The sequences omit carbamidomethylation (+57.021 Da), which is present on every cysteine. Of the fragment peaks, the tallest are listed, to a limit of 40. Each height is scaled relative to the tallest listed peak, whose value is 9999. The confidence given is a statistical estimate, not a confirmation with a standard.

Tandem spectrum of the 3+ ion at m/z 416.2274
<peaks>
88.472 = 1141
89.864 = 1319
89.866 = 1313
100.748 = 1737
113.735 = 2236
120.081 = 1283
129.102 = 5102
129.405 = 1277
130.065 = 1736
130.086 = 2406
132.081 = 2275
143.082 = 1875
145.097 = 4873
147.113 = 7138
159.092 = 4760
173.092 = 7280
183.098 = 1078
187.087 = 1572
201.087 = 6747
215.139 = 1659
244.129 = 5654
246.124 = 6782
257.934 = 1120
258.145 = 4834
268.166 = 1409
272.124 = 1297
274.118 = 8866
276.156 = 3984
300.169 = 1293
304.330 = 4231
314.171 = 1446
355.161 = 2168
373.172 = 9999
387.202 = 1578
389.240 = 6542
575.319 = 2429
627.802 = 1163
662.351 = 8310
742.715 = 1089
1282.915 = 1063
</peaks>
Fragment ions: 147.113 = y1 +K | 276.156 = y2 +E | 389.240 = y3 +L | 575.319 = y4 +W | 662.351 = y5 +S | 173.092 = b2 +TA | 244.129 = b3 +A | 373.172 = b4 +E | 129.102 = y1-H2O | 130.086 = y1-NH3 | 258.145 = y2-H2O | 355.161 = b4-H2O | 145.097 = a2 | 143.082 = internal-AA | 201.087 = internal-AE | 246.124 = internal-SW-CO | 272.124 = internal-AAE | 274.118 = internal-SW | 300.169 = internal-WL | 314.171 = internal-AEI | 387.202 = internal-SWL | 159.092 = immonium W
Assignment: TAAEIVSWLEK
Probability correct: 0.99
Calculated mass: 1245.6605 Da | Mass error: -0.1 ppm | Intensity explained: 79%

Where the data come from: The protein sample was treated with trypsin for digestion. Spectra were acquired on Q Exactive.